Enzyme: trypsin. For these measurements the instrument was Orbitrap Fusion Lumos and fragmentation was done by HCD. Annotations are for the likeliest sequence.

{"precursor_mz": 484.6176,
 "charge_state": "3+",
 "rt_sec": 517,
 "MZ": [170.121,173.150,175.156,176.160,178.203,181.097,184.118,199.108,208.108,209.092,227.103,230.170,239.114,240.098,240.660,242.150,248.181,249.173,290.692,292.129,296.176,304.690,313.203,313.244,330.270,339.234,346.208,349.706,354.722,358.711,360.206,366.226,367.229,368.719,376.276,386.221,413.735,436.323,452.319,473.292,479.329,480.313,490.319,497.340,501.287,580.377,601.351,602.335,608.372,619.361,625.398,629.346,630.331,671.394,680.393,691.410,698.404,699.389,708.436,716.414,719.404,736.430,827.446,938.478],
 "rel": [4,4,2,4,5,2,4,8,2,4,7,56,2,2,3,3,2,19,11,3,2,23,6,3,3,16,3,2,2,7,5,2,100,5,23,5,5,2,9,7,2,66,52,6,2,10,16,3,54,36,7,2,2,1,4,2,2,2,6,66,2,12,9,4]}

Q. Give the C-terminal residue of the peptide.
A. K, that is, lysine.

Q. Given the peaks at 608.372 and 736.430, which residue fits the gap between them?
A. The difference is 128.058, which corresponds to glutamine (Q), residue mass 128.059.

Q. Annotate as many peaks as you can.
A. {"376.276": "y(1) +K[+229.1629]", "490.319": "y(2) +N", "619.361": "y(3) +E", "716.414": "y(4) +P", "358.711": "y(4)(2+)", "367.229": "b(1) +[+229.1629]-H", "184.118": "b(1)(2+)", "480.313": "b(2) +L", "240.660": "b(2)(2+)", "608.372": "b(3) +Q", "304.690": "b(3)(2+)", "736.430": "b(4) +Q", "368.719": "b(4)(2+)", "473.292": "y(2)-NH3", "601.351": "y(3)-H2O", "602.335": "y(3)-NH3", "698.404": "y(4)-H2O", "699.389": "y(4)-NH3", "349.706": "y(4)-H2O(2+)", "827.446": "y(5)-NH3", "413.735": "y(5)-H2O(2+)", "296.176": "b(3)-NH3(2+)", "719.404": "b(4)-NH3", "360.206": "b(4)-NH3(2+)", "339.234": "a(1)", "452.319": "a(2)", "580.377": "a(3)", "708.436": "a(4)", "199.108": "int PE-CO", "209.092": "int PE-H2O", "227.103": "int PE", "242.150": "int LQ", "230.170": "cleaved tag"}

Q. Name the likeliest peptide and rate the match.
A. [+229.1629]-HLQQPENK[+229.1629] - 99%

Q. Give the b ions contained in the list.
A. b1, b2, b3 and b4.